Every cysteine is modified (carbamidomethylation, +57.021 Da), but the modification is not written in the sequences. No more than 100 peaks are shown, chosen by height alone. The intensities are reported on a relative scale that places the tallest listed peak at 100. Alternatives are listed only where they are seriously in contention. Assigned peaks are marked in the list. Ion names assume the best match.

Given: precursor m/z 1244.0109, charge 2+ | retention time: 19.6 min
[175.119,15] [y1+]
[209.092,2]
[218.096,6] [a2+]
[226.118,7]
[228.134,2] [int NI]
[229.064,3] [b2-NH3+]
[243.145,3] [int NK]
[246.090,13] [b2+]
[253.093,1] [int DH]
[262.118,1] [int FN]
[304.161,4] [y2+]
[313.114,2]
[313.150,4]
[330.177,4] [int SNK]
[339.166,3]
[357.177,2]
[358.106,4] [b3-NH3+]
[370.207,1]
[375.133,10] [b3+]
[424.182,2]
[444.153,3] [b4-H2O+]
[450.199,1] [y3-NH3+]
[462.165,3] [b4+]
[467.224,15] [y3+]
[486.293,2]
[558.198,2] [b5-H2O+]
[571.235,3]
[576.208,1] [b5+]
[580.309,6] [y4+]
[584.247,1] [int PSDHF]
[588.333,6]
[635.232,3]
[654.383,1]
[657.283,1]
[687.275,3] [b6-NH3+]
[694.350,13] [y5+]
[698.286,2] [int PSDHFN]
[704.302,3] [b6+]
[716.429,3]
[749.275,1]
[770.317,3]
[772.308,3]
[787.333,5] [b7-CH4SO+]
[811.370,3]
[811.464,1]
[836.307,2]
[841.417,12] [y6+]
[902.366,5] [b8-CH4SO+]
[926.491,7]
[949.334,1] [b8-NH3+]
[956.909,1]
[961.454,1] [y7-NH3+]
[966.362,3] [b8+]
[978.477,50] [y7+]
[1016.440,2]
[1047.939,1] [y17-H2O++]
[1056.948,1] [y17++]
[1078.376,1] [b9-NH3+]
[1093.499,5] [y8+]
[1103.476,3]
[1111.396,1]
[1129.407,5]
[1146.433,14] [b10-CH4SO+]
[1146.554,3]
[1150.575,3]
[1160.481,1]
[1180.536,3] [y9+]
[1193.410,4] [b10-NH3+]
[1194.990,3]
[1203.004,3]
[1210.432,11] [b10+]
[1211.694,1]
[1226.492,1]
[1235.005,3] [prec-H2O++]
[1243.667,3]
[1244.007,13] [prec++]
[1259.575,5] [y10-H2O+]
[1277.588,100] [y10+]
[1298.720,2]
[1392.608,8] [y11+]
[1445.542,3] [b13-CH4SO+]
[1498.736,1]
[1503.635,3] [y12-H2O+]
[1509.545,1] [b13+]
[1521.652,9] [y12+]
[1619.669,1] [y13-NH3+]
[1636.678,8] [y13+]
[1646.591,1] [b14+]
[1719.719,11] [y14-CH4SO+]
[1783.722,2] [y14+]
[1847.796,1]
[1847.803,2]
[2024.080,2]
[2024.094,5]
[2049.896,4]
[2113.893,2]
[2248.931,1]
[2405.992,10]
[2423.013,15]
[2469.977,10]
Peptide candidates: {"NMESNKM[+15.9949]DEDPSDHFNIYER": "99%"}
Elemental formula: C102H151N29O40S2 | Precursor error: -1.7 ppm | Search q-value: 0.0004 | Protein match: DnaJ protein, putative (PF3D7_0629200, C6KTC7) | Taxon: Plasmodium falciparum | Neutral mass: 2486.007 Da

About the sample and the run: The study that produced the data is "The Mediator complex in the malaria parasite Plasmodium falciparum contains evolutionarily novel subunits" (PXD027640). Sample organism: Plasmodium falciparum 3D7. Co-immunoprecipitation of HA-tagged PfMed31 from P. falciparum 3D7 parasites; bound proteins analysed by LC-MS/MS on a Q Exactive. Experimental condition: strain: 3D7; genotype: PfMed31 HA-tagged; treatment: bait: PfMed31-HA. Proteolytic enzyme: trypsin. The instrument was Q Exactive.